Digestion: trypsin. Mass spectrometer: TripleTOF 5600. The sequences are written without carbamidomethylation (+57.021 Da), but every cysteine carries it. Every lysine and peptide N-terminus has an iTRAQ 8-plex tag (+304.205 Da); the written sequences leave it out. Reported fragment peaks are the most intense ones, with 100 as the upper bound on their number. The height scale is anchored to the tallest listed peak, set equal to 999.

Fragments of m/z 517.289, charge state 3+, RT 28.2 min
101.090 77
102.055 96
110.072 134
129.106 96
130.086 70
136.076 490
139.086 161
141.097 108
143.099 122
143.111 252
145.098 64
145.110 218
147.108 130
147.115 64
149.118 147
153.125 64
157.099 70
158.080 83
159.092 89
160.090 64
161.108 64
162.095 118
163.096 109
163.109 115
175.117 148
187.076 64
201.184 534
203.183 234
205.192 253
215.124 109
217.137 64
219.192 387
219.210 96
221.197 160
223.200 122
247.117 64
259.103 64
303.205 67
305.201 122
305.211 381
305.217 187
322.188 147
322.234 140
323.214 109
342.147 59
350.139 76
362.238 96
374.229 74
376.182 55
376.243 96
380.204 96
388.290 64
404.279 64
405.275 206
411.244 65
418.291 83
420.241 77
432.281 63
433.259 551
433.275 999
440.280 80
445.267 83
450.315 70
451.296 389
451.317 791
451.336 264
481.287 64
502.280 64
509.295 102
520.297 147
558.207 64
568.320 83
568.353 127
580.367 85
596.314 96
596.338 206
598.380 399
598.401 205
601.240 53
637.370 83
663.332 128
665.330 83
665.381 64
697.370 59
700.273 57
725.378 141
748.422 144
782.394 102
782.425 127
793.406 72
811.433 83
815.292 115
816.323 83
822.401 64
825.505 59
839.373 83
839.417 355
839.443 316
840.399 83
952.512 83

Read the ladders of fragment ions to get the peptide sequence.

The precursor ion (m/z 517.289, charge 3+) has a neutral mass of 1548.845 Da.

Here is the y series, read from the C-terminus and starting from water plus a proton (19.018):
y1 451.317: +432.299 = K(+304.21)
y2 598.380: +147.063 = F
y(n) 825.505: +227.125 = a gap consistent with A + R, or L/I + N, or Q + V
From the last y ion to the whole peptide (MH+): 724.35 = unidentified residues

b series, N-terminal end first, starting from the mass of a proton (1.007):
b1 433.275: +432.268 = Q with the terminal +304.21
b2 596.338: +163.063 = Y
b3 725.378: +129.040 = E
b4 782.394: +57.016 = G
b5 839.417: +57.023 = G
b6 952.512: +113.095 = L/I
What is left from the last b ion to MH+ less water: 579.33 = a gap consistent with K(+304.21) + M(+15.99)

QYEGGIFK is the matched peptide, and its calculated mass is 1548.876 Da. Caveat: nothing in these steps tells L from I.

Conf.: 0.90
What each peak is: immonium E (102.055); immonium Y (136.076); cleaved tag (305.211); y4-NH3++ (376.243); a1+ (405.275); b1+ (433.275); y1+ (451.317); b2+ (596.338); y2+ (598.380); a3+ (697.370); b3+ (725.378); b4+ (782.394); b5-NH3+ (822.401); y5+ (825.505); b5+ (839.417); b6+ (952.512)